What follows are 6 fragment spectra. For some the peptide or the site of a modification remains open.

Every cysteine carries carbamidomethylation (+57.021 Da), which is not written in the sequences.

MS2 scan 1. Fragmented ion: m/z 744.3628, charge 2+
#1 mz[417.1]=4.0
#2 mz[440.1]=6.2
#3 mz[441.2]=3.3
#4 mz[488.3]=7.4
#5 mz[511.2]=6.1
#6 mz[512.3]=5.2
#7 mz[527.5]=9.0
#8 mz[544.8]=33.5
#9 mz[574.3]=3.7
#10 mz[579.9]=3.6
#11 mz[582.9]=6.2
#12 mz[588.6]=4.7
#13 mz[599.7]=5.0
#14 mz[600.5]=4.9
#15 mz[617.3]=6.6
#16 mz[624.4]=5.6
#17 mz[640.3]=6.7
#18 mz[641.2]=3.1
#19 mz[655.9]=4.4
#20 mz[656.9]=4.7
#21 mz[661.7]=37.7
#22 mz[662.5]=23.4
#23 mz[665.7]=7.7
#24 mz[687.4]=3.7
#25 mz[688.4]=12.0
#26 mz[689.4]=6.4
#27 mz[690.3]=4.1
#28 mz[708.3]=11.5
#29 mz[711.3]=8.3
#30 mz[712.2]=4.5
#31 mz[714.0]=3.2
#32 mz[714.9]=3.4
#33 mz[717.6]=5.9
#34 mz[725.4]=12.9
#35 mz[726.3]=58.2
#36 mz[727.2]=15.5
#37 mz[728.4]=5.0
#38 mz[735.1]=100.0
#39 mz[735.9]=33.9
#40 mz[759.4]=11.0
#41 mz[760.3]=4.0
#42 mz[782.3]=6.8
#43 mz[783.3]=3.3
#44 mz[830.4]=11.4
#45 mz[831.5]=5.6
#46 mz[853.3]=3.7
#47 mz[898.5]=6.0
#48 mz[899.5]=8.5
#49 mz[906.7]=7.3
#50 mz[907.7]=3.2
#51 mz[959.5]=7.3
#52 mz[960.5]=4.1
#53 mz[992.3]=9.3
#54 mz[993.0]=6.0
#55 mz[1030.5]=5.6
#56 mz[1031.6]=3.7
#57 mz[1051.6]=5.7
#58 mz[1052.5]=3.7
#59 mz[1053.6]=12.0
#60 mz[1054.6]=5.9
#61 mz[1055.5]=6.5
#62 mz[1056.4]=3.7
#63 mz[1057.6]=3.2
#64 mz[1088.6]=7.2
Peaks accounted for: 417.1 (y3 +LER), 488.3 (y4 +A), 617.3 (y5 +E), 688.4 (y6 +A), 759.4 (y7 +A), 830.4 (y8 +A), 959.5 (y9 +E), 1030.5 (y10 +A), 728.4 (b7), 440.1 (b4-NH3), 511.2 (b5-NH3), 640.3 (b6-NH3), 711.3 (b7-NH3), 782.3 (b8-NH3), 853.3 (b9-NH3), 735.1 (precursor-H2O²⁺), 641.2 (b6-NH3 isotope), 689.4 (y6 isotope), 712.2 (b7-NH3 isotope), 760.3 (y7 isotope), 783.3 (b8-NH3 isotope), 831.5 (y8 isotope), 960.5 (y9 isotope), 1031.6 (y10 isotope)
Putative peptide: QQEAAEAAAEALER selected as M+1
Probability: 98%

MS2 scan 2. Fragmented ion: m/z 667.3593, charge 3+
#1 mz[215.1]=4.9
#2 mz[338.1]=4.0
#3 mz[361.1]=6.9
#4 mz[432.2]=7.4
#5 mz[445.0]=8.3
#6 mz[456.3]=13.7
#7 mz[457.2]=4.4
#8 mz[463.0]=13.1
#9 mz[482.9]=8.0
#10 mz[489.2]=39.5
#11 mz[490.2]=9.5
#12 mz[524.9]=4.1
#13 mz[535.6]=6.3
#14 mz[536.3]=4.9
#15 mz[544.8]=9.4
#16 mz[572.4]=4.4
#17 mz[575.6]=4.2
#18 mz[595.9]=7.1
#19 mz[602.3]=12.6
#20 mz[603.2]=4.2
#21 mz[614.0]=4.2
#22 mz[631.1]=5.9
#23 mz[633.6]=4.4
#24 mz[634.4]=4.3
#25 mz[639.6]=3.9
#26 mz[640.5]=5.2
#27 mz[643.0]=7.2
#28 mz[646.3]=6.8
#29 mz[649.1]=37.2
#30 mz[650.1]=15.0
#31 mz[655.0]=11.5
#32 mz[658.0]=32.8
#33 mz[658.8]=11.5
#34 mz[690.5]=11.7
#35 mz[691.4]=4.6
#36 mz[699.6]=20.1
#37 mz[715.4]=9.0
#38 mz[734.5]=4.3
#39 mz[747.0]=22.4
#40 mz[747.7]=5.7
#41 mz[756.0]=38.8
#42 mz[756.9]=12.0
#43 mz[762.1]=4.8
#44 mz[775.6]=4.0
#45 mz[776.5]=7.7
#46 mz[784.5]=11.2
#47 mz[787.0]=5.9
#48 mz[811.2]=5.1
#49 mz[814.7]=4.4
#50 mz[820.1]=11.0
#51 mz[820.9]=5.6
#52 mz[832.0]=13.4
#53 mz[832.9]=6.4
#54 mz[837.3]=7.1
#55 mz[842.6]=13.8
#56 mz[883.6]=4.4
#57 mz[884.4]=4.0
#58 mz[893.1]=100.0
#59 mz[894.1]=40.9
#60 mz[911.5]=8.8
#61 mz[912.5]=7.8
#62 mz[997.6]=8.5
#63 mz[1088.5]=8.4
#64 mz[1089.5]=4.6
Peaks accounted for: 361.1 (y3 +GER), 432.2 (y4 +A), 489.2 (y5 +G), 602.3 (y6 +L), 715.4 (y7 +L), 911.5 (y9 +PV), 456.3 (y9²⁺), 842.6 (y16²⁺), 893.1 (y17²⁺ +T), 215.1 (b2 +TI), 1088.5 (b10), 544.8 (b10²⁺), 643.0 (b12²⁺ +PV), 699.6 (b13²⁺ +L), 756.0 (b14²⁺ +L), 784.5 (b15²⁺ +G), 820.1 (b16²⁺ +A), 690.5 (b13-H2O²⁺), 747.0 (b14-H2O²⁺), 490.2 (y5 isotope), 603.2 (y6 isotope), 1089.5 (b10 isotope)
Putative peptide: TITGFQTHTTPVLLGAGER selected as M+1
Probability: 99%

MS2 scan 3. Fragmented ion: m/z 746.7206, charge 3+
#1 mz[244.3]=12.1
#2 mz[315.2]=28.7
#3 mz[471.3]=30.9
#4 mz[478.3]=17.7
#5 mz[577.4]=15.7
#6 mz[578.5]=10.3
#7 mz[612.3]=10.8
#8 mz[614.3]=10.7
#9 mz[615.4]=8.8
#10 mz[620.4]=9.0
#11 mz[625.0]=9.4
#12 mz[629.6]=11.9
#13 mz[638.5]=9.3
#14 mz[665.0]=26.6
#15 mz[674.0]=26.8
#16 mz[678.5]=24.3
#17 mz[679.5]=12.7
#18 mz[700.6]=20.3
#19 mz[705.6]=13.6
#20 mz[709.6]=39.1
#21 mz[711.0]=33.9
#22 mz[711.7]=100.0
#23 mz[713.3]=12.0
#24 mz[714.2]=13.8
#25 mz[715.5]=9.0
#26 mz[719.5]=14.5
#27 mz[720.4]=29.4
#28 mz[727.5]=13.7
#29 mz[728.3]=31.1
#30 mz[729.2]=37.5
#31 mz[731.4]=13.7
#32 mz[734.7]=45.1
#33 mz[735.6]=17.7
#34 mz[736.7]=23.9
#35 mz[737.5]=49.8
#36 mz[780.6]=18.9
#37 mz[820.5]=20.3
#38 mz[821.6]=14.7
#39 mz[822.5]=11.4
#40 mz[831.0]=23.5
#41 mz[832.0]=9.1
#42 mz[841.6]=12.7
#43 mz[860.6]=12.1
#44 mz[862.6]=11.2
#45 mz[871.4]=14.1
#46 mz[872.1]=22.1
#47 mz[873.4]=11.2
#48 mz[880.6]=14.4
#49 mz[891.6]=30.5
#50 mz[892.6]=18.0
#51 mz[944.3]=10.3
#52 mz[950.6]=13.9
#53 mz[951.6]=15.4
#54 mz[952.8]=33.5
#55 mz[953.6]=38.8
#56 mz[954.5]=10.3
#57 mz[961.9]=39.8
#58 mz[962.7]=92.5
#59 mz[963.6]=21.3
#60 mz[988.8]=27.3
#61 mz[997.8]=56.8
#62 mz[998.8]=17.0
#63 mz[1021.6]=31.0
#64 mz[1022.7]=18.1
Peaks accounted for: 244.3 (y2 +PK), 315.2 (y3 +A), 478.3 (y4 +Y), 577.4 (y5 +V), 678.5 (y6 +T), 820.5 (y8 +AA), 891.6 (y9 +A), 962.7 (y10 +A), 638.5 (b14²⁺), 709.6 (b16²⁺ +AA), 780.6 (b18²⁺ +AA), 831.0 (b19²⁺ +T), 880.6 (b20²⁺ +V), 961.9 (b21²⁺ +Y), 997.8 (b22²⁺ +A), 700.6 (b16-H2O²⁺), 674.0 (b15²⁺ or y14-H2O²⁺), 679.5 (y6 isotope), 892.6 (y9 isotope), 963.6 (y10 isotope)
Putative peptide: NKGSAAAASDLTSTAAAATVYAPK selected as M+1
Probability: 90%

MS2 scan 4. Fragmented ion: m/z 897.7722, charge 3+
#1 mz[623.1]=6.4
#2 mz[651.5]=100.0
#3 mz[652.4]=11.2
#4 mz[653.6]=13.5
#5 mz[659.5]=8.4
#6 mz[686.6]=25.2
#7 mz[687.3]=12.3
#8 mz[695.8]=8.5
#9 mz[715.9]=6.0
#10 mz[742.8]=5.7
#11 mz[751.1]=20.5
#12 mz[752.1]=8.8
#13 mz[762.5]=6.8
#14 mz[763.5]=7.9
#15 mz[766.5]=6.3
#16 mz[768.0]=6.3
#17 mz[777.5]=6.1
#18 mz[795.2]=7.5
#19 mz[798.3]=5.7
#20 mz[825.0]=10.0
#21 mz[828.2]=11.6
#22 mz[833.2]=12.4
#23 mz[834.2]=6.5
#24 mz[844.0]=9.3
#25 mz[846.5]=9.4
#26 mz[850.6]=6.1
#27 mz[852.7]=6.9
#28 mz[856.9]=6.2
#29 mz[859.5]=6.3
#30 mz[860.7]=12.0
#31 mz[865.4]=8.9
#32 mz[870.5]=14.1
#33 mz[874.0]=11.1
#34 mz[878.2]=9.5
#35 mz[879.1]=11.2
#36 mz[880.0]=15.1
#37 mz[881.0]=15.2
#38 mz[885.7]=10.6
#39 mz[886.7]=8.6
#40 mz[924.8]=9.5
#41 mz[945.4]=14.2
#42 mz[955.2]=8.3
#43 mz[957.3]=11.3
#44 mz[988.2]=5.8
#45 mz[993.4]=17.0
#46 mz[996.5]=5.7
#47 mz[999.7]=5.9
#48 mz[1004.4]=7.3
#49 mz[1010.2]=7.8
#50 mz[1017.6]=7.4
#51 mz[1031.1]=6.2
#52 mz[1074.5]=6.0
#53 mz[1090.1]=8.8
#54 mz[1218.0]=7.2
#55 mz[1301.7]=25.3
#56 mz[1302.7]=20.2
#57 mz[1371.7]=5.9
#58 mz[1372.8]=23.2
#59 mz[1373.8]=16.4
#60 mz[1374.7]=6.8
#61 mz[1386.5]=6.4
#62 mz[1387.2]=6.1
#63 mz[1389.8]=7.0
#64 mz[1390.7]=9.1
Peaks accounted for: 777.5 (y9), 878.2 (y10 +T), 1301.7 (y14), 651.5 (y14²⁺), 1389.8 (b11), 957.3 (b16²⁺), 1371.7 (b11-H2O), 1302.7 (y14 isotope)
Putative peptide: QQQQQQQQHVQPPQTTSAAAAGSSR selected as M+1
Probability: 45%

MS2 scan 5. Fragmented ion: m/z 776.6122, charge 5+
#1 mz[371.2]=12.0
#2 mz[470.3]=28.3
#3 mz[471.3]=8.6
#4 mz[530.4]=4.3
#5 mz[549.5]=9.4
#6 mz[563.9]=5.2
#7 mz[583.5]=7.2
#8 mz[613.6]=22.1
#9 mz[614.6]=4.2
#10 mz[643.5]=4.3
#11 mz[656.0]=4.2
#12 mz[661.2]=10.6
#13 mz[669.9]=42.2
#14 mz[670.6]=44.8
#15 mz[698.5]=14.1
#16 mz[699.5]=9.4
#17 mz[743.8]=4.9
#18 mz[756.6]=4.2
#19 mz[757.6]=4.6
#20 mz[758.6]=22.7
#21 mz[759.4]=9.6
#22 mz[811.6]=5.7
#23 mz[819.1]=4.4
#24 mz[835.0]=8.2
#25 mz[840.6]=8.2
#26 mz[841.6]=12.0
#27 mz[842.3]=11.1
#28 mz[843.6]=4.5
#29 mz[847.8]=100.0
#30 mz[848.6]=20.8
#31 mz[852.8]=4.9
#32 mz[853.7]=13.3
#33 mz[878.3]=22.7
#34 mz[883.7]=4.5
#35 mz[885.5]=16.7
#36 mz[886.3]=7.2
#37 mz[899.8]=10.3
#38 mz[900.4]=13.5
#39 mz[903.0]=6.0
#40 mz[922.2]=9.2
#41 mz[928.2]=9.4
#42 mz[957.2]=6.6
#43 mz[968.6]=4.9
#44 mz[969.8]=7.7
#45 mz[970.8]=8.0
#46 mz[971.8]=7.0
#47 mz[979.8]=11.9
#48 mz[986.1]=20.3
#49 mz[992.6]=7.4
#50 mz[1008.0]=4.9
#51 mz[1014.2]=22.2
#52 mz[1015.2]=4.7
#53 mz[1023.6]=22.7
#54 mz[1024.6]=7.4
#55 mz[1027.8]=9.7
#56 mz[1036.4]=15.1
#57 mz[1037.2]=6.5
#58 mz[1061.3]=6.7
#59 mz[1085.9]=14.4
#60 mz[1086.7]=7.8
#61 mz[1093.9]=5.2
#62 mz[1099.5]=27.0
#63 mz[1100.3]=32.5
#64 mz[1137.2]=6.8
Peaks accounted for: 371.2 (y3 +VPR), 470.3 (y4 +V), 583.5 (y5 +L), 698.5 (y6 +D), 811.6 (y7 +L), 819.1 (y14²⁺), 883.7 (y15²⁺ +E), 969.8 (y17²⁺ +TA), 847.8 (y22³⁺), 885.5 (y23³⁺ +L), 928.2 (y24³⁺ +Q), 840.6 (b7), 968.6 (b8 +Q), 549.5 (b9²⁺ +E), 613.6 (b10²⁺ +Q), 669.9 (b11²⁺ +L), 1099.5 (b28³⁺), 471.3 (y4 isotope)
Putative peptide: RVIEQTLQEQLPDDFQTAEYLLEHGLLDLVVPR selected as M+1
Probability: 90%

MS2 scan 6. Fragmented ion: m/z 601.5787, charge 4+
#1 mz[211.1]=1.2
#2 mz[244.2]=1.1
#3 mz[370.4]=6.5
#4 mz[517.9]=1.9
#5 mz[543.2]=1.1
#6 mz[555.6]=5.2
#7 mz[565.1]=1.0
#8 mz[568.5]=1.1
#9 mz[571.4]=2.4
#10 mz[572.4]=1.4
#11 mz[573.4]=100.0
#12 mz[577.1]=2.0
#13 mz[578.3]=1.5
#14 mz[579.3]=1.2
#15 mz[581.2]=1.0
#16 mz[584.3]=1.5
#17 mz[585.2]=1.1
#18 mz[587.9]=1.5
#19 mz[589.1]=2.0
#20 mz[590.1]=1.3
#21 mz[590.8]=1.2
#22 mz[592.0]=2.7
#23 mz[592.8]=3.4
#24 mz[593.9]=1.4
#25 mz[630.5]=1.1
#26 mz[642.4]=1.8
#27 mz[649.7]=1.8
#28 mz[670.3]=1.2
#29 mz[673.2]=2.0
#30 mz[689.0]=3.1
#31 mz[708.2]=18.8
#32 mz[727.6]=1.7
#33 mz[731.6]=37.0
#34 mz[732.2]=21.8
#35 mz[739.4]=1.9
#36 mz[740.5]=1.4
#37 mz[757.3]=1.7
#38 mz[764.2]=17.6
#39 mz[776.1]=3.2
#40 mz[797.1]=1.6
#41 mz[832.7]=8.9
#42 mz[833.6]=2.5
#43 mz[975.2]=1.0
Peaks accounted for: 571.4 (y7), 370.4 (y9²⁺ +PA), 708.2 (y24³⁺), 731.6 (y25³⁺ +A), 764.2 (y26³⁺ +P), 832.7 (b18²⁺), 555.6 (b18³⁺)
Putative peptide: LPAGGSRPTTAARPSTAAPAGGAAAPK selected as M+1
Probability: 99%

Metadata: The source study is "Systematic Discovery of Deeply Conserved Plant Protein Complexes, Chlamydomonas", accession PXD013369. Taxonomy: Chlamydomonas reinhardtii. Proteins were proteolysed with trypsin. Fragment masses are of low resolution, good to about 0.5 m/z.